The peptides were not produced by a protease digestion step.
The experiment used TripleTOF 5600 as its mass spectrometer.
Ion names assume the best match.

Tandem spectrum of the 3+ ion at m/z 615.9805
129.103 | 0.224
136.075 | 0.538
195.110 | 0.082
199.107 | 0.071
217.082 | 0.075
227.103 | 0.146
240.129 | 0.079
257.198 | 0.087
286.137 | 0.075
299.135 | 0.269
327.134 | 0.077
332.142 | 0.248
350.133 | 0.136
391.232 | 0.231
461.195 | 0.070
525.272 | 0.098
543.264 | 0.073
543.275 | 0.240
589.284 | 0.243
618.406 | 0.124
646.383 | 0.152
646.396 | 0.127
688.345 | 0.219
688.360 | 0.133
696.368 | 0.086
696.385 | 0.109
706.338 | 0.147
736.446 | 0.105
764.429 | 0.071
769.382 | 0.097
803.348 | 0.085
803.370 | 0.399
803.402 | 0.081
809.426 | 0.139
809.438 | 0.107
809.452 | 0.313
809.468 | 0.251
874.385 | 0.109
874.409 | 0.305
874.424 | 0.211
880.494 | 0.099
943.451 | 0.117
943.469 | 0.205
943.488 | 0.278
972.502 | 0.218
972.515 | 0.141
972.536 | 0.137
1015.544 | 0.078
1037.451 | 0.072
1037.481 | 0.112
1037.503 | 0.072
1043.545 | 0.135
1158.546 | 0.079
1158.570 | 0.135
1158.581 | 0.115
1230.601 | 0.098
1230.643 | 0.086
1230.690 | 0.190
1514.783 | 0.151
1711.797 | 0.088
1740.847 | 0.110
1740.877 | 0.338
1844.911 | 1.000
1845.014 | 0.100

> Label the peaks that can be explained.
332.14 y3 +PES | 461.20 y4 +E | 589.28 y5 +K | 688.35 y6 +V | 803.37 y7 +D | 874.41 y8 +A | 1037.48 y9 +Y | 257.20 b2 +KK | 129.10 b2(2+) | 646.40 b5 +EFI | 809.45 b6 +Y | 972.52 b7 +Y | 1043.55 b8 +A | 1158.58 b9 +D | 1514.78 b12 +VKE | 1740.88 b14 +PE | 217.08 y2-H2O | 286.14 y5-H2O(2+) | 350.13 internal YAD | 136.08 immonium Y

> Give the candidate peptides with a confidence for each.
* KKEFIYYADVKEPES (confidence 99%)

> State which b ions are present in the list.
b2, b5, b6, b7, b8, b9, b12 and b14.

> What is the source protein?
Ras-related protein Rab-9A (RAB9A, P51151), residues 102 to 116.

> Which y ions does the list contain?
y3, y4, y5, y6, y7, y8 and y9.

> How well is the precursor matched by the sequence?
m/z calculated: 615.9805. Resulting error: 0.0 ppm.